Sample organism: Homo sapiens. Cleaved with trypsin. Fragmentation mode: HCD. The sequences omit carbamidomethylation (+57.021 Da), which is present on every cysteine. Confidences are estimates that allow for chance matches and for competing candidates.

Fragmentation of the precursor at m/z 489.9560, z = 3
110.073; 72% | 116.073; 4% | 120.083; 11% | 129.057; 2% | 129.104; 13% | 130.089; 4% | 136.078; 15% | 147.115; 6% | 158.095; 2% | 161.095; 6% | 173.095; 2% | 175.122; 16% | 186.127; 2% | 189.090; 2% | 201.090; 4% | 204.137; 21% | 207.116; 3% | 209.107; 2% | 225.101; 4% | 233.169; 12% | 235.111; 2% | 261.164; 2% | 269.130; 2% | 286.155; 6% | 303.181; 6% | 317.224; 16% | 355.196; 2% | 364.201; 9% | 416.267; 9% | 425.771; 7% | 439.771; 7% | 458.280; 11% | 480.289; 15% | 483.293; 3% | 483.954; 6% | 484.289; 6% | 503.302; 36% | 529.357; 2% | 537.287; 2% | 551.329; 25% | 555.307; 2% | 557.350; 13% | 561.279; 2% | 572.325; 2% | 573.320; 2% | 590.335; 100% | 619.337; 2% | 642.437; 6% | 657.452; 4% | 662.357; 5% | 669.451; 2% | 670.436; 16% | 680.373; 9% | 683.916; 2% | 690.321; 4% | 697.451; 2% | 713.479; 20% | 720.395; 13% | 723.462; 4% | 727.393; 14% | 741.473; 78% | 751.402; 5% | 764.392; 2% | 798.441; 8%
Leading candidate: TSLRVIAHSSIQR (almost certain, 99%)
Modified residues: none
Formula: C62H110N22O19
Theoretical neutral mass: 1466.8318 Da
Mass error: +9.8 ppm
Share of listed intensity explained: 68%
Backbone bonds with an ion: 11 of 12
From protein: Alpha-N-acetylgalactosaminide alpha-2,6-sialyltransferase 5 (ST6GALNAC5, Q9BVH7)
Taxon: Homo sapiens
Precursor neutral mass: 1466.846 Da
Residues whose order the peaks leave open: L3-R4
Ion assignments: 175.122 (y1) | 303.181 (y2) | 416.267 (y3) | 503.302 (y4) | 590.335 (y5) | 727.393 (y6) | 364.201 (y6(2+)) | 798.441 (y7) | 683.916 (y12(2+)) | 189.090 (b2) | 458.280 (b4) | 557.350 (b5) | 670.436 (b6) | 741.473 (b7) | 439.771 (b8(2+)) | 483.293 (b9(2+)) | 158.095 (y1-NH3) | 286.155 (y2-NH3) | 572.325 (y5-H2O) | 355.196 (y6-H2O(2+)) | 723.462 (b7-H2O) | 161.095 (a2) | 529.357 (a5) | 642.437 (a6) | 713.479 (a7) | 483.954 (parent-H2O(3+)) | 209.107 (internal-AH) | 225.101 (internal-HS) | 110.073 (imm(H)) | 484.289 (parent-H2O(3+) M+1)